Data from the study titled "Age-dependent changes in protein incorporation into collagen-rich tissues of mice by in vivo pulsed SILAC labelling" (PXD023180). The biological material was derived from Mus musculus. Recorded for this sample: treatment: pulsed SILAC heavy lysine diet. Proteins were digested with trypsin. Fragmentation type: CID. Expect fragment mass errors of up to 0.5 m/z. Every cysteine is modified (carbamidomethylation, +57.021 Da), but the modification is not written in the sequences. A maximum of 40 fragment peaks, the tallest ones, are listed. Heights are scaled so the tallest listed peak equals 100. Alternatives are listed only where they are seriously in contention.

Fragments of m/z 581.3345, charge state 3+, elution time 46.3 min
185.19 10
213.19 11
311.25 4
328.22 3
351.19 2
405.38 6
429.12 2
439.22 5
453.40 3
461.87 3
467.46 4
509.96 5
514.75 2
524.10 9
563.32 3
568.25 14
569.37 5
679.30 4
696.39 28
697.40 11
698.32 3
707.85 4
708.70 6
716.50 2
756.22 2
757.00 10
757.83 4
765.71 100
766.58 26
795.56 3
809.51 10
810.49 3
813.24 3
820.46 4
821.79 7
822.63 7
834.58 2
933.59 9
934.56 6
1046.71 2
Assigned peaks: y13++ at 765.71, y6 at 696.39, y5 at 568.25, y6 M+1 at 697.40, b2 at 213.19, a2 at 185.19, y7 at 809.51, b8 at 933.59, b9++ at 524.10, y7++ at 405.38, b8 M+1 at 934.56, y5 M+1 at 569.37, y4 at 439.22, b7 at 820.46, y3 at 311.25, b8++ at 467.46, b5 at 563.32, y7 M+1 at 810.49, b3 at 328.22, y8++ at 461.87, b14++ at 795.56, b12++ at 716.50, b4 at 429.12, b9 at 1046.71
Proposed sequence: VLDTK[+6.0201]WALLQEQGTK[+6.0201], confident
PTMs: a heavy SILAC label on K5 and a heavy SILAC label on K15
Molecular formula: C66[13C]12H128N20O24
Calculated mass: 1740.9813 Da
Mass error: +0.2 ppm
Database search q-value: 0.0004
Observed mass: 1740.982 Da
Residues whose order the peaks leave open: V1-L2, W6-A7, G13-T14